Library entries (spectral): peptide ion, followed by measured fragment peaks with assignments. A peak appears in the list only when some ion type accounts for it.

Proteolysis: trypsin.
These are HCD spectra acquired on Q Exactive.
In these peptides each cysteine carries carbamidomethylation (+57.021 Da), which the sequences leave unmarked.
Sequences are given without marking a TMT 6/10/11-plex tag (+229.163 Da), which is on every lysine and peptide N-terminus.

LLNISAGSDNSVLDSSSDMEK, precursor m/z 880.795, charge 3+
230.173|1000 <intact tag>
315.262|67 <a1>
343.258|150 <b1>
376.280|518 <y1>
456.343|95 <b2>
487.312|79 <y2-18>
505.326|226 <y2>
570.387|382 <b3>
636.366|247 <y3>
683.472|298 <b4>
751.390|117 <y4>
752.492|96 <b5-18>
770.506|288 <b5>
823.530|75 <b6-18>
838.423|131 <y5>
841.540|129 <b6>
898.560|104 <b7>
925.459|119 <y6>
1012.485|130 <y7>
1127.511|179 <y8>
1240.601|189 <y9>
1283.683|96 <b11-18>
1301.691|83 <b11>
Conf.: 99%